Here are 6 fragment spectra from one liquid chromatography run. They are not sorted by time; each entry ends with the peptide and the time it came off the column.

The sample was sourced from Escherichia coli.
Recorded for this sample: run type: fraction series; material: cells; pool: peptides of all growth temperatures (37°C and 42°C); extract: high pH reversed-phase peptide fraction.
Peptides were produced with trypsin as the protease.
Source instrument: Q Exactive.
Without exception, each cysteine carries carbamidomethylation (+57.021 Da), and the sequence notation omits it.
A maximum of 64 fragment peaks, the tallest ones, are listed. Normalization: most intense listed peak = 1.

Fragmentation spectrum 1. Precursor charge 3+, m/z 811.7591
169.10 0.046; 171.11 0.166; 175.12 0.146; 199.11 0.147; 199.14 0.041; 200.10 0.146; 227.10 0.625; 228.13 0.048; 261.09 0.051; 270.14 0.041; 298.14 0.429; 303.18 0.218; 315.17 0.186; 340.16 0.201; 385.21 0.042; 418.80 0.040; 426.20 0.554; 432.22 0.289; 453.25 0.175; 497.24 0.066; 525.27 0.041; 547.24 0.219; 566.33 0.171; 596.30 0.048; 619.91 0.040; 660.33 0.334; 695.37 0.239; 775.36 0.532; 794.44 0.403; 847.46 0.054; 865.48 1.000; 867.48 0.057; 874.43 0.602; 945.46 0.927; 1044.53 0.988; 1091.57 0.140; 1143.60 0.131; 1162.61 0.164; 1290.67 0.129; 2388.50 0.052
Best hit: TTHILEVAPEAQVVAVDIDEQR, 0.99
Labelled peaks: y1 at 175.12 | y2 at 303.18 | y3 at 432.22 | y4 at 547.24 | y5 at 660.33 | y6 at 775.36 | y7 at 874.43 | y8 at 945.46 | y9 at 1044.53 | y10 at 1143.60 | b3 at 340.16 | b4 at 453.25 | b5 at 566.33 | b6 at 695.37 | b7 at 794.44 | b8 at 865.48 | b10 at 1091.57 | b11 at 1162.61 | b12 at 1290.67 | b8-H2O at 847.46 | int. AP at 169.10 | int. VA at 171.11 | int. PE-CO at 199.11 | int. VV at 199.14 | int. AQ at 200.10 | int. PE at 227.10 | int. QV at 228.13 | int. APE at 298.14 | int. VAVD at 385.21 | int. PEAQ at 426.20 | int. PEAQV at 525.27
Retention time: 64.1 min

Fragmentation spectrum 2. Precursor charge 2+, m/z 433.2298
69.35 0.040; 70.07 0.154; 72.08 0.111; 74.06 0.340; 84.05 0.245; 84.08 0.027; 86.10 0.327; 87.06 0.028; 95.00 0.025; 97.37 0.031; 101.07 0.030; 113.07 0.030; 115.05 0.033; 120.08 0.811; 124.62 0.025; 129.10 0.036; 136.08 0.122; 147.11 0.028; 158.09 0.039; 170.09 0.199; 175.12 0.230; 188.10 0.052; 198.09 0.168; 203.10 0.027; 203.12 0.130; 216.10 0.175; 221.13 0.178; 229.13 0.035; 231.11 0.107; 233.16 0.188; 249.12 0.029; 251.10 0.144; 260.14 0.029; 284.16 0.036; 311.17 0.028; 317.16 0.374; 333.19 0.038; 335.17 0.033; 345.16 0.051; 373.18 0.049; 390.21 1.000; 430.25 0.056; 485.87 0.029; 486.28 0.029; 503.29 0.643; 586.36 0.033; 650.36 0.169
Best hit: GGTFLGSAR, 0.99
Labelled peaks: y1 at 175.12 | y3 at 333.19 | y4 at 390.21 | y5 at 503.29 | y6 at 650.36 | b2 at 115.05 | b3 at 216.10 | y1-NH3 at 158.09 | y2-NH3 at 229.13 | y4-NH3 at 373.18 | b3-H2O at 198.09 | b4-H2O at 345.16 | a2 at 87.06 | a3 at 188.10 | int. TF-CO at 221.13 | int. TF-H2O at 231.11 | int. TF at 249.12 | Imm-T at 74.06 | Imm-L/I at 86.10 | Imm-F at 120.08
Retention time: 25.2 min

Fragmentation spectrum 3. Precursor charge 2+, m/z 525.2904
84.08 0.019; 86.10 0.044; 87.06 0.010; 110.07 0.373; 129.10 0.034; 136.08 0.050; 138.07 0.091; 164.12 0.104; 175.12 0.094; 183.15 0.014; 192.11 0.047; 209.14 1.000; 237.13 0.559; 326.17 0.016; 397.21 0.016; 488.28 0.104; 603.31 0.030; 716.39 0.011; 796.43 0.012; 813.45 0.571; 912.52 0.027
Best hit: HVPLDALER, 0.99
Labelled peaks: y1 at 175.12 | y4 at 488.28 | y5 at 603.31 | y6 at 716.39 | y7 at 813.45 | y8 at 912.52 | b2 at 237.13 | a2 at 209.14 | int. PLD at 326.17 | int. PLDA at 397.21 | Imm-L/I at 86.10 | Imm-H at 110.07
Retention time: 32.5 min

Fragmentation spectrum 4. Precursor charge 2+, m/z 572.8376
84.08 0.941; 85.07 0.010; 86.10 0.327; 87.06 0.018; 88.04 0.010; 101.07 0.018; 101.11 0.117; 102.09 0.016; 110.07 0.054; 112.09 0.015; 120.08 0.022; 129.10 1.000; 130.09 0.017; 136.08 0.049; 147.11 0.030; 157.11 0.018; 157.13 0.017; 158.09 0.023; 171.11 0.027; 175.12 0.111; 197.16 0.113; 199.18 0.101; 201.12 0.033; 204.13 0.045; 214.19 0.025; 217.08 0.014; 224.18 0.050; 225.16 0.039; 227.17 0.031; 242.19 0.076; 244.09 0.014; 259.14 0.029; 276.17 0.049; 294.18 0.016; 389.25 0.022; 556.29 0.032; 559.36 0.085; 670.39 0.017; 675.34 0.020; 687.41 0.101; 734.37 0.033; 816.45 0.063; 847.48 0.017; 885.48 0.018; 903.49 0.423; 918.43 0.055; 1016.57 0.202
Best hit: KLSEQGLITR, 0.99
Labelled peaks: y1 at 175.12 | y2 at 276.17 | y3 at 389.25 | y5 at 559.36 | y6 at 687.41 | y7 at 816.45 | y8 at 903.49 | y9 at 1016.57 | b2 at 242.19 | y1-H2O at 157.11 | y1-NH3 at 158.09 | y2-NH3 at 259.14 | y6-NH3 at 670.39 | y8-H2O at 885.48 | b2-H2O at 224.18 | b2-NH3 at 225.16 | a1 at 101.11 | a2 at 214.19 | Imm-K-NH3 at 84.08 | Imm-L/I at 86.10 | Imm-Q at 101.07 | Imm-R-NH3 at 112.09
Retention time: 24.2 min

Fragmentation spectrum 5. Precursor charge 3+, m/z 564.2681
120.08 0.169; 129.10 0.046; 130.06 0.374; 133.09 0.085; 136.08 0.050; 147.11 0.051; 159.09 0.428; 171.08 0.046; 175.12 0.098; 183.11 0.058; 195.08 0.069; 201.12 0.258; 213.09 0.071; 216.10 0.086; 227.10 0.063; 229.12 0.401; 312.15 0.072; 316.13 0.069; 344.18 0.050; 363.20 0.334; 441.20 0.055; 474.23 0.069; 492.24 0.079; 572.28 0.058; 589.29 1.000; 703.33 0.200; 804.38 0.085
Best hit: IDLTEWETNPESTR, 0.99
Labelled peaks: y1 at 175.12 | y3 at 363.20 | y4 at 492.24 | y5 at 589.29 | y6 at 703.33 | y7 at 804.38 | b2 at 229.12 | b5 at 572.28 | y4-H2O at 474.23 | a2 at 201.12 | int. TN at 216.10 | int. PE at 227.10 | int. EW at 316.13 | int. LTE at 344.18 | Imm-W at 159.09
Retention time: 54.8 min

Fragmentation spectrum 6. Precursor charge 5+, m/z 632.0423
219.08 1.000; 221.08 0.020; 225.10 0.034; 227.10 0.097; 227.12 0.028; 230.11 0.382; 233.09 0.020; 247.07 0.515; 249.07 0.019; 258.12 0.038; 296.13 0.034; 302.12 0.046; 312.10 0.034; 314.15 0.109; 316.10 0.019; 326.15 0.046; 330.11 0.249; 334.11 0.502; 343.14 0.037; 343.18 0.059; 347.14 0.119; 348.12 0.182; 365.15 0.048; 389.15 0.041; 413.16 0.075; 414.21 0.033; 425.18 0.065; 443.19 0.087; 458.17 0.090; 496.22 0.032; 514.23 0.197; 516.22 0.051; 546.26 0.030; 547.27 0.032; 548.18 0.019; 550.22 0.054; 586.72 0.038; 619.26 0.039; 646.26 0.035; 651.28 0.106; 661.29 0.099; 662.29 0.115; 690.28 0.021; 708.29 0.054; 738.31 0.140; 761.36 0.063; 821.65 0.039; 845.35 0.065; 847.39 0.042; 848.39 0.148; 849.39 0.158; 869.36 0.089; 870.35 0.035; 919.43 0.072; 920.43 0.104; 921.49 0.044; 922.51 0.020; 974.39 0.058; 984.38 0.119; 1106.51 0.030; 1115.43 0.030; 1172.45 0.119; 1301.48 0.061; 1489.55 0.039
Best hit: SMDMTQPEGEHSAHEGMEGMDMSHAESAH, 0.99
Labelled peaks: y2 at 227.12 | y3 at 314.15 | y4 at 443.19 | y5 at 514.23 | y6 at 651.28 | y6++ at 326.15 | y7 at 738.31 | y8 at 869.36 | y9 at 984.38 | y10 at 1115.43 | y11 at 1172.45 | y11++ at 586.72 | y12 at 1301.48 | y14 at 1489.55 | y23+++ at 821.65 | b2 at 219.08 | b3 at 334.11 | y3-H2O at 296.13 | y4-H2O at 425.18 | y5-H2O at 496.22 | b3-H2O at 316.10 | b5-H2O at 548.18 | int. HS at 225.10 | int. PE at 227.10 | int. TQ at 230.11 | int. MT at 233.09 | int. MD at 247.07 | int. DMT-H2O at 330.11 | int. DMT at 348.12 | int. PEGE at 413.16 | int. PEGEH at 550.22
Retention time: 31.0 min